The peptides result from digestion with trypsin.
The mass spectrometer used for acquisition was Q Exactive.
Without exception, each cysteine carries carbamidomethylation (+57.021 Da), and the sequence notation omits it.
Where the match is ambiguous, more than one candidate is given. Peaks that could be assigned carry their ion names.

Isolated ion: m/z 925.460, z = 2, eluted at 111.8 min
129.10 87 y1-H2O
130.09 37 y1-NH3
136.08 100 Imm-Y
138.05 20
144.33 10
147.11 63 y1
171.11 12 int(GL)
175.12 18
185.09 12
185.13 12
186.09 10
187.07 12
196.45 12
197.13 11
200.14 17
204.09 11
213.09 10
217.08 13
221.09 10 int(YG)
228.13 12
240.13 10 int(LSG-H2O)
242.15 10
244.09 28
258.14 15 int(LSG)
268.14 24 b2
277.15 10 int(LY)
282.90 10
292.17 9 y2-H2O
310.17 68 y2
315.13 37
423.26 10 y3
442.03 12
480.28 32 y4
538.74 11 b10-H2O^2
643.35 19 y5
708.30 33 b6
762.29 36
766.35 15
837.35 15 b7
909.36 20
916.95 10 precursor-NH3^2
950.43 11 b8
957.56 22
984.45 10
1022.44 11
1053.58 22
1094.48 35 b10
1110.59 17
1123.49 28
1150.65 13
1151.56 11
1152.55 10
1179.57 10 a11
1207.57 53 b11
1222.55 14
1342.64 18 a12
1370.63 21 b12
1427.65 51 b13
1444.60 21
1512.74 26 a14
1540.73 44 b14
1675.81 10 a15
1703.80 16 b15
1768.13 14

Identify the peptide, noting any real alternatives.
(pyro)-QRPNNDELSGLYGLYK
Confidence: firm, 99%

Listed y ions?
y1, y2, y3, y4 and y5.

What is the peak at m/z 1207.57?
m/z 1207.57 is labelled b11, which refers to the first 11 residues (QRPNNDELSGL), charge 1+.